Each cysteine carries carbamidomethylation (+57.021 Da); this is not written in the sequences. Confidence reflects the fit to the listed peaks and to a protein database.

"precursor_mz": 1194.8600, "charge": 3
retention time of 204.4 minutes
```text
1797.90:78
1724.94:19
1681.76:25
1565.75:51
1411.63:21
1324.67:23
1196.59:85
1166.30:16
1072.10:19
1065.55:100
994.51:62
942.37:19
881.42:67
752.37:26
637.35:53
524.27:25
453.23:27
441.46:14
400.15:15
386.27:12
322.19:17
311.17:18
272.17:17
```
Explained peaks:
y2 322.19
y3 453.23
y4 524.27
y5 637.35
y6 752.37
y7 881.42
y8 994.51
y9 1065.55
y10 1196.59
y14 1565.75
b4-H2O 400.15
Sequences that fit:
* SESNIN[Deamidated]LCGSHCGVSIGEDGPSQMALEDLAMFR, 50%
* SESNINLCGSHCGVSIGEDGPSQ[Deamidated]MALEDLAMFR, 25%
* SESNINLCGSHCGVSIGEDGPSQMALEDLAMFR picked at isotope +1, 5%
Protein: Transketolase (TKT, P29401)
Position in protein: 406-438
Species: Homo sapiens
Observed mass: 3581.558 Da

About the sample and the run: Organism of origin: Homo sapiens. Experimental condition: material: colon mucosa biopsy (sigmoid); clinical group: ulcerative colitis (non-inflamed tissue); method: nanoLC C18, Q Exactive Plus, positive DDA, label-free. Ion dissociation was performed by HCD.